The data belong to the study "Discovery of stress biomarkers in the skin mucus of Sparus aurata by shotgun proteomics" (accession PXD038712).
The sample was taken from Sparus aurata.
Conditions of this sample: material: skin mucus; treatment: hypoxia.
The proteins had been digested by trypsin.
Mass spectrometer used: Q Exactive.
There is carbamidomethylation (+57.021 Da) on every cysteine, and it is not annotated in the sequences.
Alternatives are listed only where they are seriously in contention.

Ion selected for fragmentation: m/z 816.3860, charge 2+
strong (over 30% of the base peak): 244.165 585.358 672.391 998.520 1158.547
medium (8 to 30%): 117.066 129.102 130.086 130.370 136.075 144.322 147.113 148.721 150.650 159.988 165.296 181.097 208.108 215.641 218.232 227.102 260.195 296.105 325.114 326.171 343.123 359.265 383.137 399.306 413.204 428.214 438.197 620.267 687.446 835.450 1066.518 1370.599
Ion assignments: y1 +K (147.113), y2 +L (260.195), y3 +V (359.265), y5 +PE (585.358), y6 +S (672.391), y7 +Y (835.450), y8 +Y (998.520), y9 +C (1158.547), y1-H2O (129.102), y1-NH3 (130.086), b4-H2O (343.123), internal-PEV (326.171), internal-SPEV (413.204), imm(Y) (136.075)
Peptide: ESGSLCYYSPEVLK [99%]
Elemental formula: C72H110N16O25S; Precursor mass error: +1.6 ppm; Bonds covered: 8 of 13; From protein: Mixed lineage kinase domain like pseudokinase (MLKL, A0A671U2W2); Position in protein: 367-380; Neutral mass: 1630.757 Da; Stretches of unproven order: E1-L5, P10-E11